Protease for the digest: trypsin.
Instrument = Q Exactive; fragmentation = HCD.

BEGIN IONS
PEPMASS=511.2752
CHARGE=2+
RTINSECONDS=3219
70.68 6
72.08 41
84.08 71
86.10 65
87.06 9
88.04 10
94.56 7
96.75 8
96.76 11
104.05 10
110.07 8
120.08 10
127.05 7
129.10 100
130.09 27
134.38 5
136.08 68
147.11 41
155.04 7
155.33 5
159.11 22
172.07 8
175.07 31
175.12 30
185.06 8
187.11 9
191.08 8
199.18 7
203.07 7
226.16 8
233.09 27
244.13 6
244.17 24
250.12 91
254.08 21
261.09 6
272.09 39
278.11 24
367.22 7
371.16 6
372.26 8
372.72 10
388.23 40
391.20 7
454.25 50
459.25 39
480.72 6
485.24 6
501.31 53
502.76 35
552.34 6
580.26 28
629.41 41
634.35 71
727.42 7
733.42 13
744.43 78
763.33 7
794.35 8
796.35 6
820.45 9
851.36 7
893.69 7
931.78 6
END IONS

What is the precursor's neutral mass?
1020.536 Da [(m/z − 1.00728) × 2].

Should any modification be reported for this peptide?
No modification to report.

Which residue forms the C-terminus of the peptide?
Residue: arginine (R).

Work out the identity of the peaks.
| m/z | ion |
|---|---|
| 72.08 | imm(V) |
| 84.08 | imm(K-NH3) |
| 86.10 | imm(L/I) |
| 87.06 | a(1) |
| 88.04 | imm(D) |
| 136.08 | imm(Y) |
| 175.12 | y(1) |
| 244.13 | internal-DK |
| 250.12 | a(2) |
| 261.09 | b(2)-NH3 |
| 278.11 | b(2) |
| 372.72 | y(6)(2+) |
| 388.23 | y(3) |
| 454.25 | y(7)(2+) |
| 501.31 | y(4) |
| 502.76 | p-NH3(2+) |
| 629.41 | y(5) |
| 744.43 | y(6) |

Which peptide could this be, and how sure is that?
NYDKLNVR
Chance of being right: 99%